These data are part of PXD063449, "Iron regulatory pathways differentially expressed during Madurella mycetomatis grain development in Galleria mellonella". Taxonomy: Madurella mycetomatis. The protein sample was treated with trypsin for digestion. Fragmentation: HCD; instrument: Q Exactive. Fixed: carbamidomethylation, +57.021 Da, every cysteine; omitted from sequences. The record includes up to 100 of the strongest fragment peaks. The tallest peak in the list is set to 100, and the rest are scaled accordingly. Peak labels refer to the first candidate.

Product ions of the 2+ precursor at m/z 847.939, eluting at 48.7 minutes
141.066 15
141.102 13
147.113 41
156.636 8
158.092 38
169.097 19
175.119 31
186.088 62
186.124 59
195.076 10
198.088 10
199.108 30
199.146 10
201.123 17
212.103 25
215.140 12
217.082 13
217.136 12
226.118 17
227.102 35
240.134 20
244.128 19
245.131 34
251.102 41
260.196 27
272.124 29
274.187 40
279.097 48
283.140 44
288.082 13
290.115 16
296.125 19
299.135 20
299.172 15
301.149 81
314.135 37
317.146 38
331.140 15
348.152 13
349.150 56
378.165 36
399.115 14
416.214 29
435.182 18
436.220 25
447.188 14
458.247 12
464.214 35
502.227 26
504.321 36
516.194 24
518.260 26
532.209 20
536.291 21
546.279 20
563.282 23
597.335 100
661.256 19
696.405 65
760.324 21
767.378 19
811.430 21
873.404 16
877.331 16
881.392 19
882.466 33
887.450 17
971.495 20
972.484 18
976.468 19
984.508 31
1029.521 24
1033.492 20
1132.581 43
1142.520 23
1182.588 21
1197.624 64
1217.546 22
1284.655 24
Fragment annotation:
* 147.11 = y1+
* 260.20 = y2+
* 504.32 = y4+
* 1132.58 = y10+
* 186.12 = b2+
* 301.15 = b3+
* 464.21 = b4+
* 563.28 = b5+
* 887.45 = y8-NH3+
* 169.10 = b2-NH3+
* 283.14 = b3-H2O+
* 447.19 = b4-NH3+
* 436.22 = a4+
* 288.08 = internal-DGD
* 378.17 = internal-DYV
Proposed sequence: GKDYVVEDGDIMLIK
Conf.: very strong
Mods: none; Backbone bonds with an ion: 7 of 14; Source protein: Obg-like ATPase 1 (MMYC01_206335, A0A175W112); Protein positions: 374-388; Neutral mass: 1693.863 Da; Stretches of unproven order: G1-K2, V6-I11, M12-L13